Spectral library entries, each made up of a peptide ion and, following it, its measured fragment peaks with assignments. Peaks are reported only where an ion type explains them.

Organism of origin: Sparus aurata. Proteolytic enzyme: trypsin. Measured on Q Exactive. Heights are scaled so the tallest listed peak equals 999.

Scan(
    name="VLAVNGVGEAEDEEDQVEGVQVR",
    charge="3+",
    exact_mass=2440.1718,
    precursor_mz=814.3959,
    m_z=np.array([171.111, 175.118, 185.163, 187.070, 201.085, 213.158, 217.080, 227.064, 244.091, 245.075, 258.107, 271.138, 274.186, 284.195, 285.154, 286.138, 356.105, 374.117, 383.262, 385.217, 402.243, 501.311, 537.300, 554.325, 558.332, 636.368, 653.398, 687.373, 710.417, 786.442, 839.458, 897.475, 914.500, 1029.524, 1039.533, 1158.559]),
    I=np.array([48, 195, 118, 54, 60, 160, 61, 69, 124, 126, 50, 63, 71, 209, 49, 57, 72, 70, 53, 58, 273, 74, 106, 95, 570, 60, 79, 999, 66, 367, 58, 94, 126, 141, 50, 90]),
    ann=["internal AV", "y1", "a2", "internal GE", "internal EA", "b2", "internal ED-CO", "internal ED-H2O", "internal DQ", "internal ED", "internal GEA", "internal VNG", "y2", "b3", "internal AVN", "internal VGE", "internal EDE-H2O", "internal EDE", "b4", "y3-NH3", "y3", "y4", "b6-NH3", "b6", "y5", "b7-NH3", "b7", "y6", "b8", "y7", "b9", "y8-NH3", "y8", "y9", "b11", "y10"]
)
Match confidence: 99%

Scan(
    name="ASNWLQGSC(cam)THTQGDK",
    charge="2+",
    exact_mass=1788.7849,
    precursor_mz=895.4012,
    m_z=np.array([129.102, 130.086, 147.112, 159.091, 255.108, 272.174, 273.118, 273.133, 300.169, 301.129, 319.160, 430.190, 431.203, 459.196, 501.242, 544.285, 548.266, 555.253, 572.283, 601.249, 685.326, 757.358, 786.374, 946.407, 1033.432, 1072.436, 1090.454, 1200.503, 1201.488, 1218.510, 1331.594]),
    I=np.array([212, 121, 147, 323, 103, 79, 661, 160, 75, 98, 151, 89, 544, 402, 75, 97, 288, 237, 131, 102, 123, 72, 170, 114, 229, 122, 999, 206, 646, 500, 535]),
    ann=["y1-H2O", "y1-NH3", "y1", "imm(W)", "b3-H2O", "internal WL-CO", "b3", "internal NW-CO", "internal WL", "internal NW", "y3", "y4-NH3", "a4", "b4", "internal SNWL", "a5", "y5", "b5-NH3", "b5", "y11-NH3++", "y6", "b7", "y7", "y8", "y9", "y10-H2O", "y10", "y11-H2O", "y11-NH3", "y11", "y12"]
)
Match confidence: 99%

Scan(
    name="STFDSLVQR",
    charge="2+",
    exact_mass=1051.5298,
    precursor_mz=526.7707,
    m_z=np.array([74.060, 84.045, 86.097, 88.039, 101.071, 120.080, 161.091, 171.076, 173.127, 175.118, 189.086, 201.122, 235.106, 263.101, 286.150, 303.176, 318.143, 350.133, 402.244, 515.327, 602.359, 717.385, 864.453]),
    I=np.array([386, 174, 838, 48, 106, 999, 401, 104, 69, 426, 315, 68, 139, 97, 56, 108, 73, 42, 210, 110, 463, 457, 401]),
    ann=["imm(T)", "imm(Q-NH3)", "imm(L/I)", "imm(D)", "imm(Q)", "imm(F)", "a2", "b2-H2O", "internal SL-CO", "y1", "b2", "internal SL", "internal FD-CO", "internal FD", "y2-NH3", "y2", "b3-H2O", "internal FDS", "y3", "y4", "y5", "y6", "y7"]
)
Match confidence: 99%